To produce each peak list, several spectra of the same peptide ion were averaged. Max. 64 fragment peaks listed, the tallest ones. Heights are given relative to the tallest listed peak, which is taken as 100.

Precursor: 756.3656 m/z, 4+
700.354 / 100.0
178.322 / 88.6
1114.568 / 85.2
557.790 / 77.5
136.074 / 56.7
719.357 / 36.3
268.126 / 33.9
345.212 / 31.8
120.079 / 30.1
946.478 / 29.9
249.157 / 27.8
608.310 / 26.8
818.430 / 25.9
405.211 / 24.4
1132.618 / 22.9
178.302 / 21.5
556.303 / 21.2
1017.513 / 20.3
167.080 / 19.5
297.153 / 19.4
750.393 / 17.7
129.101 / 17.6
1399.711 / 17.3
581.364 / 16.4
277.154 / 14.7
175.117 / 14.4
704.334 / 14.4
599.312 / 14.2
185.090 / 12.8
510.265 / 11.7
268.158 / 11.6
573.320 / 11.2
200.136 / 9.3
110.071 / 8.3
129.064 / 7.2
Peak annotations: H immonium = 110.071, Y immonium = 136.074, internal-PS-18 = 167.080, y1 = 175.117, internal-PS = 185.090, a2 = 249.157, b2 = 277.154, internal-PAQ = 297.153, b3 = 405.211, y4 = 556.303, y9(2+) = 557.790, y10-18(2+) = 599.312, y10(2+) = 608.310, y12(2+) = 700.354, y5 = 719.357, y6 = 818.430, y7 = 946.478, y8 = 1017.513, y9 = 1114.568, y12 = 1399.711
Call: YLQLCAEQNMQVCVPSTPAQVYHMLR, 90%
Modifications: none; Order not fixed by the main ion series: Y1-L2, L4-V14, P15-S16, H23-L25

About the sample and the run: Sample organism: Escherichia coli. Note that fragmentation was by HCD.